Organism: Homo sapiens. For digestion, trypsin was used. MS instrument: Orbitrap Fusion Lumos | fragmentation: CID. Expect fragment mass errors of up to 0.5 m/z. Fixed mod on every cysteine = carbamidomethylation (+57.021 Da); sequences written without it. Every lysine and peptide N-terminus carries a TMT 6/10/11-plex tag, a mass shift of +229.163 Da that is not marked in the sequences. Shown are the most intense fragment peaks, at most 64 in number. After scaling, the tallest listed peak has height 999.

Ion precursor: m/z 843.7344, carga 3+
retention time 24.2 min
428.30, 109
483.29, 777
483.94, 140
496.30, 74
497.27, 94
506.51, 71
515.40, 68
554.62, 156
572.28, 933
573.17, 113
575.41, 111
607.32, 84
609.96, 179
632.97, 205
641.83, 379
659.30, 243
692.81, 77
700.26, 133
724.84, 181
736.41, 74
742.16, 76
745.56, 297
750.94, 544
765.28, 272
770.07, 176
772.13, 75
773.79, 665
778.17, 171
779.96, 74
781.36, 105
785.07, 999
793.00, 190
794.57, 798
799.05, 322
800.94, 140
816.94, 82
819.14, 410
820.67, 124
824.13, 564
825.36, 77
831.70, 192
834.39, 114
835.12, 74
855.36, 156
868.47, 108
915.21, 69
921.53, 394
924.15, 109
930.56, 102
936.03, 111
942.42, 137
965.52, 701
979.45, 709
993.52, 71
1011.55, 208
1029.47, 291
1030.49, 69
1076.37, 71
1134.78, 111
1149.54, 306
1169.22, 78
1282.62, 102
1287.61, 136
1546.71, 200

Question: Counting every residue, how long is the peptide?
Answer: 22 residues in total.

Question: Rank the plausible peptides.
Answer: EHYPVSSPSS[Phospho]PSPPAQPGGVSR
Certainty: probable

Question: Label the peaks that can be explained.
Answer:
| m/z | ion |
|---|---|
| 572.28 | y6 |
| 700.26 | y7 |
| 868.47 | y9 |
| 965.52 | y10 |
| 483.29 | y10 2+ |
| 1149.54 | y12 |
| 575.41 | y12 2+ |
| 750.94 | y15 2+ |
| 794.57 | y16 2+ |
| 936.03 | y19 2+ |
| 496.30 | b2 |
| 659.30 | b3 |
| 855.36 | b5 |
| 428.30 | b5 2+ |
| 942.42 | b6 |
| 1029.47 | b7 |
| 515.40 | b7 2+ |
| 607.32 | b9 2+ |
| 831.70 | b13 2+ |
| 915.21 | b15 2+ |
| 979.45 | b16 2+ |
| 1134.78 | b20 2+ |
| 609.96 | y13-H3PO4 2+ |
| 745.56 | y16-H3PO4 2+ |
| 1011.55 | b7-H2O |
| 1282.62 | b10-H3PO4 |
| 641.83 | b10-H3PO4 2+ |
| 773.79 | b12-H2O 2+ |
| 930.56 | b16-H3PO4 2+ |
| 1169.22 | b21-H2O 2+ |
| 573.17 | y6 isotope |
| 1030.49 | b7 isotope |

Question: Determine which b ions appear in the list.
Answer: b2, b3, b5, b6, b7, b9, b13, b15, b16 and b20.